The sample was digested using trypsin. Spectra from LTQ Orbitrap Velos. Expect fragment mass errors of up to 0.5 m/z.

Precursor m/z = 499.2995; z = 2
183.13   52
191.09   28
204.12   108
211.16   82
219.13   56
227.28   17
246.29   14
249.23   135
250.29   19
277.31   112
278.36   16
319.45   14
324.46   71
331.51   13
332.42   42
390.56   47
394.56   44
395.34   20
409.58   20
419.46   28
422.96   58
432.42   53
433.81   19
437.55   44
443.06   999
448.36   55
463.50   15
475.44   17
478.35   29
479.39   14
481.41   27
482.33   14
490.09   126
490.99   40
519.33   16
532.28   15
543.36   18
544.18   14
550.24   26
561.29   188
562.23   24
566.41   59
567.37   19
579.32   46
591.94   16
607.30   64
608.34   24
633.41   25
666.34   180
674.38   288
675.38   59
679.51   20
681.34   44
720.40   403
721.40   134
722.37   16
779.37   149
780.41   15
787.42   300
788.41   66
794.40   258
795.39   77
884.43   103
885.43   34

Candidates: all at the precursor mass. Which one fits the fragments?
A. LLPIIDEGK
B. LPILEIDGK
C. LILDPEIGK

Candidate B: LPILEIDGK.

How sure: 0.99
Labelled peaks:
a2 183.13
y2 204.12
b2 211.16
y8++ 443.06
p-H2O++ 490.09
y5 561.29
y5 iso1 562.23
b5 566.41
b5 iso1 567.37
y6 674.38
y6 iso1 675.38
b6 679.51
y7 787.42
y7 iso1 788.41
b7 794.40
b7 iso1 795.39
y8 884.43
y8 iso1 885.43